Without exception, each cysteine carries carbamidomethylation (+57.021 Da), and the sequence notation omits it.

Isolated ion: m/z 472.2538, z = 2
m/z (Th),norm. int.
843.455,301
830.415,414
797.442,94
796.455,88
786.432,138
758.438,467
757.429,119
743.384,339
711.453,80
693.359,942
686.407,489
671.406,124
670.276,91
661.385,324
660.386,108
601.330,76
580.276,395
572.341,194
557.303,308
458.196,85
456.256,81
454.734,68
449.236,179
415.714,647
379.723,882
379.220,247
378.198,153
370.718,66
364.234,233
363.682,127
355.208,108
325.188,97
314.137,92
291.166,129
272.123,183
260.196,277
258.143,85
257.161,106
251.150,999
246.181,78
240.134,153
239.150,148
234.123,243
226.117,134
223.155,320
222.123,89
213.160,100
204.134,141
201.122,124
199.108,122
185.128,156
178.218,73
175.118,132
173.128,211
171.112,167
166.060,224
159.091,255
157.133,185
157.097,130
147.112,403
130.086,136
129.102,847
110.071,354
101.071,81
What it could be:
  LHLMASSGK (0.99)
Elemental formula: C40H70N12O12S | Error: -2.8 ppm | Matched intensity: 42% | From protein: Intermembrane lipid transfer protein VPS13C (VPS13C, Q709C8) | Organism: Homo sapiens | Precursor neutral mass: 942.493 Da
Peak labels: 110.071 immonium H; 129.102 y1-H2O; 130.086 y1-NH3; 147.112 y1; 204.134 y2; 223.155 a2; 251.150 b2; 291.166 y3; 364.234 b3; 378.198 y4; 415.714 y8++; 449.236 y5; 580.276 y6; 693.359 y7; 830.415 y8

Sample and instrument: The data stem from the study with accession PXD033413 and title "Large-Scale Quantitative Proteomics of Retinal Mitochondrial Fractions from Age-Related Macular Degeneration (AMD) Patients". The sample was prepared from Homo sapiens. Conditions of this sample: material: retinal pigment epithelium, organelle-enriched fraction; clinical group: early AMD (Minnesota Grading System stage 2). The proteins underwent trypsin digestion. MS/MS acquired on Orbitrap Fusion Lumos.